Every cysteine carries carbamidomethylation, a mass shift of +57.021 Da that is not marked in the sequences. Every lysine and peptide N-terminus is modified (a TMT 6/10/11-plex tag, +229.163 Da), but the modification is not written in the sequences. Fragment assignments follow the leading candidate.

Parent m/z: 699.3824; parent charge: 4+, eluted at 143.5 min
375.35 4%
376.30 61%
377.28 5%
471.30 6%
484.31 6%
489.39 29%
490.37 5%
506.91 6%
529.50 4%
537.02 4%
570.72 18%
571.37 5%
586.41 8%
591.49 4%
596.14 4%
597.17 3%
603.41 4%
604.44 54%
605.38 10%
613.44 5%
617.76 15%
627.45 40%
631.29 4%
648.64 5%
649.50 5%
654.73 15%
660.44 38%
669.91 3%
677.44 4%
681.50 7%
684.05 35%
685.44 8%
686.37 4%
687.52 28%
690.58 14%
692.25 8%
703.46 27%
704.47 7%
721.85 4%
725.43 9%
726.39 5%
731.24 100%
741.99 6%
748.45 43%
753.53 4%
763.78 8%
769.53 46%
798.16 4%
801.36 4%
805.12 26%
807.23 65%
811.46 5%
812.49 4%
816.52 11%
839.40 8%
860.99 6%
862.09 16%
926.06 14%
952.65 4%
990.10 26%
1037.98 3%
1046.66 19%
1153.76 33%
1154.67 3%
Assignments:
m/z 376.30: y1 +K
m/z 489.39: y2 +L
m/z 604.44: y3 +D
m/z 703.46: y4 +V
m/z 816.52: y5 +L
m/z 725.43: b5
m/z 570.72: b9++
m/z 627.45: b10++ +I
m/z 684.05: b11++ +L
m/z 748.45: b12++ +E
m/z 805.12: b13++ +L
m/z 862.09: b14++ +N
m/z 926.06: b15++ +Q
m/z 990.10: b16++ +Q
m/z 1046.66: b17++ +L
m/z 1153.76: b19++ +VD
m/z 586.41: y3-H2O
m/z 685.44: y4-H2O
m/z 377.28: y1 13C
m/z 490.37: y2 13C
m/z 605.38: y3 13C
m/z 686.37: y4-H2O 13C
m/z 704.47: y4 13C
m/z 726.39: b5 13C
Candidate: N[Deamidated]GGHETDAQILELNQQLVDLK, 95%
Modifications: deamidation on N1 | Precursor error: +3.2 ppm | Explained intensity: 52% | Bonds covered: 13 of 20 | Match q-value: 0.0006 | Protein: Microtubule-associated protein RP/EB family member 3 (MAPRE3, Q9UPY8) | Residues: 193-213 | Neutral mass: 2793.500 Da

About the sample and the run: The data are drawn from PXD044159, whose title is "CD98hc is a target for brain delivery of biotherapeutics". Sample from Homo sapiens. The enzyme used for digestion was trypsin. The instrument was Orbitrap Fusion, and the fragmentation method was CID. Fragment tolerance: 0.5 m/z.